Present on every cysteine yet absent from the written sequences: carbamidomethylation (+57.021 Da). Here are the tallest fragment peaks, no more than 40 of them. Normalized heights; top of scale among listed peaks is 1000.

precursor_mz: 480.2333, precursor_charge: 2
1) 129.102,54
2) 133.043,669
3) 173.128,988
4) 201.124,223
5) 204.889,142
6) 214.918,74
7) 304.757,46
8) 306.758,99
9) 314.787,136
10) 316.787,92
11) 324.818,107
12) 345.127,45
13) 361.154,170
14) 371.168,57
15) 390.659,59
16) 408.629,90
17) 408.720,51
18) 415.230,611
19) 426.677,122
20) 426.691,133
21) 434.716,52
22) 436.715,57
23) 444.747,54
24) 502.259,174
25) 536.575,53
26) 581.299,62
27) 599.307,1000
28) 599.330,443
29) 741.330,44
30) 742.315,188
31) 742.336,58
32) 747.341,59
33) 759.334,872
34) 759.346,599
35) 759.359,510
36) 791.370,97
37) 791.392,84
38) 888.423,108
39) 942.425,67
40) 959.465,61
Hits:
- SICPSPGNK | 99%
Mods: only the fixed ones
Mass error: -2.3 ppm
Cleavages seen: 5 of 8
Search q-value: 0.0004
Neutral mass: 958.452 Da
Peak annotations: y1-H2O (129.10), immonium C(cam) (133.04), a2 (173.13), b2 (201.12), b3 (361.15), y7-H2O 2+ (371.17), y4 (415.23), y8 2+ (436.72), y5 (502.26), y6-H2O (581.30), y7-H2O (741.33), y7-NH3 (742.32), y7 (759.35), precursor (959.47)

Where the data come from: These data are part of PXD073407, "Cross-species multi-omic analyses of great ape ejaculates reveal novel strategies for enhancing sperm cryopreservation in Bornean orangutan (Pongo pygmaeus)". Species listed for the study: Pan troglodytes and Pongo pygmaeus. Enzyme: trypsin. These spectra were measured on Orbitrap Fusion.